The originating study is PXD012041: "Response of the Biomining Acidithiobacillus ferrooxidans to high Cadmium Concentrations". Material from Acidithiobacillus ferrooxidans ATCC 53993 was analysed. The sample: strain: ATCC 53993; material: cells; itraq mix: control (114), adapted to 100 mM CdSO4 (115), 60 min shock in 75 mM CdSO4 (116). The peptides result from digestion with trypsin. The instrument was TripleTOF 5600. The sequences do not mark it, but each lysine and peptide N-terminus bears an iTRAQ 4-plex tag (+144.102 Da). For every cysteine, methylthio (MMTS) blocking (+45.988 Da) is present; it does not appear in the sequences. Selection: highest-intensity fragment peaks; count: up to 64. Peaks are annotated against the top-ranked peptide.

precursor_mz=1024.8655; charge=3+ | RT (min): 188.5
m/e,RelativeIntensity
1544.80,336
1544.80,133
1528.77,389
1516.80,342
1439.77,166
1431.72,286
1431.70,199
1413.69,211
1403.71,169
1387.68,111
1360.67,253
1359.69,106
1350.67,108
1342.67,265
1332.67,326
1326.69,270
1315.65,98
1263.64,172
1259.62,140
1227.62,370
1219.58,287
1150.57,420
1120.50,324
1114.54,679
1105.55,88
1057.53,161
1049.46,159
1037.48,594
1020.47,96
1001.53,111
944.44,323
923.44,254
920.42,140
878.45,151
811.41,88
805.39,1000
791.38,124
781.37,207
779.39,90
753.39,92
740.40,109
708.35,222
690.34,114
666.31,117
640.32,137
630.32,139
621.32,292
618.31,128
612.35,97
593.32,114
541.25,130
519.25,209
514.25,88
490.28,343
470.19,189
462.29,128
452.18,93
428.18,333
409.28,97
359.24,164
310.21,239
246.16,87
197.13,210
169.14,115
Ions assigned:
246.16  y2 +AR
708.35  y6
805.39  y7 +P
920.42  y8 +D
1049.46  y9 +E
1120.50  y10 +A
1219.58  y11 +V
1332.67  y12 +I
1528.77  y14 +PV
1350.67  y24^2+
1001.53  b7
1259.62  b9 +EE
630.32  b9^2+
1360.67  b10 +T
1431.72  b11 +A
1544.80  b12 +L
690.34  y6-H2O
1315.65  y12-NH3
740.40  b5-NH3
621.32  b9-H2O^2+
1342.67  b10-H2O
1413.69  b11-H2O
1403.71  a11
1516.80  a12
409.28  int. PVIV
Hits:
1. DLDRLIMEETALPVIVAEDPLTCVAR (99%)
Chemical formula: C130[13C]3H226N33[15N]O42S3
Precursor error: -2.6 ppm
Bonds covered: 14 of 25
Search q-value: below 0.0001
Protein match: Cell shape-determining protein MreB (mreB, A0A2W1KDQ0)
Protein's organism: Acidithiobacillus ferrooxidans